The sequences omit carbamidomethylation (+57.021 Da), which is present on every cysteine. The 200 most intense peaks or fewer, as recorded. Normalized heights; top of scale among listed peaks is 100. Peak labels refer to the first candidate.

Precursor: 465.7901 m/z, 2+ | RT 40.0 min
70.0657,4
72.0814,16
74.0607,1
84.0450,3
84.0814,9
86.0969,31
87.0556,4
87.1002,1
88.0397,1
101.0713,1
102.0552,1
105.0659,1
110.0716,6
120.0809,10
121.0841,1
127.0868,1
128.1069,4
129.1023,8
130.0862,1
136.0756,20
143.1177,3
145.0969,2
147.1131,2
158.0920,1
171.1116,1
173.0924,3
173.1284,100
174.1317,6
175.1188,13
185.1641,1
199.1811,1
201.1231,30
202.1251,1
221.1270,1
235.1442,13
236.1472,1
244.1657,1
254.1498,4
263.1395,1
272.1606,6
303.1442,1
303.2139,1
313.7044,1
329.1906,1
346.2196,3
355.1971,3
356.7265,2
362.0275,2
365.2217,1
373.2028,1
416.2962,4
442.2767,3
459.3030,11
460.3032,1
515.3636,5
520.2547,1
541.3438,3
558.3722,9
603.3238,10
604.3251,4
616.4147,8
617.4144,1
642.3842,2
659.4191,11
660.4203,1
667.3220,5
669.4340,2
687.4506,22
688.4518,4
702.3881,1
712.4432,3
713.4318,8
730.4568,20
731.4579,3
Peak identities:
y1	175.1188
y2	346.2196
y3	459.3030
y4	558.3722
y5	659.4191
y6	730.4568
b2	201.1231
b3	272.1606
y1-NH3	158.0920
y2-NH3	329.1906
y3-NH3	442.2767
y4-NH3	541.3438
y6-H2O	712.4432
y6-NH3	713.4318
y6-H2O++	356.7265
b3-H2O	254.1498
b4-H2O	355.1971
a2	173.1284
a3	244.1657
AT-CO internal	145.0969
AT internal	173.0924
V immonium	72.0814
T immonium	74.0607
L/I immonium	86.0969
L/I immonium 13C	87.1002
a2 13C	174.1317
b2 13C	202.1251
y3 13C	460.3032
y5 13C	660.4203
y6 13C	731.4579
Match: SIATVIK(carb)R
Estimated confidence: 90%
Modified residues: carbamylation on K7; Molecular formula: C40H75N13O12; Precursor mass error: -0.2 ppm; Explained intensity: 63%; Cleavages seen: 6 of 7; Source protein: Uncharacterized protein (DPMN_154730, A0A9D4FLN7); Protein's organism: Dreissena polymorpha

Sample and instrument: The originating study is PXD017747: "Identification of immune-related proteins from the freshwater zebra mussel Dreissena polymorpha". The sample is from Dreissena polymorpha. The digest was prepared with trypsin. Data were collected on Q Exactive HF.